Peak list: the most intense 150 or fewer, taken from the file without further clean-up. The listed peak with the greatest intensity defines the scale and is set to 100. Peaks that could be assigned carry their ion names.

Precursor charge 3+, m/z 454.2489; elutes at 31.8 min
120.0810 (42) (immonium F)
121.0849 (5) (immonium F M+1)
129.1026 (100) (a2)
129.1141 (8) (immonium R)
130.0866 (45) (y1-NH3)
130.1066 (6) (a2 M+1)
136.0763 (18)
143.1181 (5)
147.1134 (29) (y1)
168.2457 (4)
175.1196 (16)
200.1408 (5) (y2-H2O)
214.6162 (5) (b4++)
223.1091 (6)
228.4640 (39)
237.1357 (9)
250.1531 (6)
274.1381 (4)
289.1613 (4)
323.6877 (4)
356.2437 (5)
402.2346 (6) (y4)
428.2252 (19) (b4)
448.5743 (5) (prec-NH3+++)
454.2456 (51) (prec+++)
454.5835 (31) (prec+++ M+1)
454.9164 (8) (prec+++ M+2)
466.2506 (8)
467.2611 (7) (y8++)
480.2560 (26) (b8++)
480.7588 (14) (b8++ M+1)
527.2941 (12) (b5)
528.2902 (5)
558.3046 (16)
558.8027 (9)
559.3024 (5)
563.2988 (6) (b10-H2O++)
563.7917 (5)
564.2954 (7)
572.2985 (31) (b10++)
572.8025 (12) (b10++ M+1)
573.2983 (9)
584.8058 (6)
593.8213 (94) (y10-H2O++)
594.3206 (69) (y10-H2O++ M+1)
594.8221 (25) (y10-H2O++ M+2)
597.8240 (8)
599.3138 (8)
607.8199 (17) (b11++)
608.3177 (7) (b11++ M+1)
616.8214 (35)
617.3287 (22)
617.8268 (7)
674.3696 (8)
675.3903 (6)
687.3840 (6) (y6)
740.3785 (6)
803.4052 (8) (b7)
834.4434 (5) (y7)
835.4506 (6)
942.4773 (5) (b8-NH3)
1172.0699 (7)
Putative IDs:
* GVRDVFERPSAK [0.99]
Chemical formula: C59H97N19O18
Precursor mass error: -0.8 ppm
Share of listed intensity explained: 70%
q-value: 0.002
Measured neutral mass: 1359.725 Da
Cleavage: one end was not made by the enzyme
Order not shown by the fragments: G1-D4, P9-S10

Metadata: The origin of the sample is Homo sapiens. Recorded for this sample: strain: HEK-293T; material: nuclear extract; extract: mNeonGreen-Trap immunoprecipitation. Peptides were produced with trypsin as the protease. Recorded with HCD fragmentation (instrument: Orbitrap Exploris 480).